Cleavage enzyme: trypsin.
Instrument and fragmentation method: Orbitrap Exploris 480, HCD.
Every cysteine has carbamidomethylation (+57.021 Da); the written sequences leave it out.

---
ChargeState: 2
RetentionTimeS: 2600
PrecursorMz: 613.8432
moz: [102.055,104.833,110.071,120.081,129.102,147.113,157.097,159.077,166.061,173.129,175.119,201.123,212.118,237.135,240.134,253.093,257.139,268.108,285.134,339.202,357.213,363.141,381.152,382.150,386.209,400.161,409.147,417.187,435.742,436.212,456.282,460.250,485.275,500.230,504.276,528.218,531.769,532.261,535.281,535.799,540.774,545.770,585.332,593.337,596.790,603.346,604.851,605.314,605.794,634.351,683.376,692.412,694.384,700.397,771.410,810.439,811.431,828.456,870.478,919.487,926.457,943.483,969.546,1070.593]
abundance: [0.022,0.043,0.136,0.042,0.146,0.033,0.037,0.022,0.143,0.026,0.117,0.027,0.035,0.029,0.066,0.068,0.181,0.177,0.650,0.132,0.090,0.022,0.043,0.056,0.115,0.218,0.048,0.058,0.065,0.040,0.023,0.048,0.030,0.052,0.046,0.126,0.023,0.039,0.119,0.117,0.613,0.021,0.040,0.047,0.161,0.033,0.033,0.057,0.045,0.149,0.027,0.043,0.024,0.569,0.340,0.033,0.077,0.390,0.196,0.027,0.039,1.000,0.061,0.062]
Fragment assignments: {"110.071": "imm H", "129.102": "a2", "157.097": "b2", "175.119": "y1", "240.134": "b3-18", "339.202": "b4-18", "357.213": "b4", "386.209": "y7^2", "435.742": "y8^2", "436.212": "y4", "456.282": "b5", "485.275": "y9^2", "535.281": "y5", "535.799": "y10^2", "585.332": "y11^2", "593.337": "b6", "634.351": "y6", "692.412": "b7", "771.410": "y7", "870.478": "y8", "969.546": "y9", "1070.593": "y10"}
Top candidate: GVTVVHVVSSSR
Certainty: 99%
Mods: none | Formula: C52H91N17O17 | Precursor mass error: -4.9 ppm | Explained intensity: 29% | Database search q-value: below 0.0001 | Order not fixed by the main ion series: none
Likely interfering peptide: FHDQPVSIER (2+), giving b2 285.134, b3 400.161, y4 504.276, b4 528.218, y5 603.346, y6 700.397, y7 828.456, y8 943.483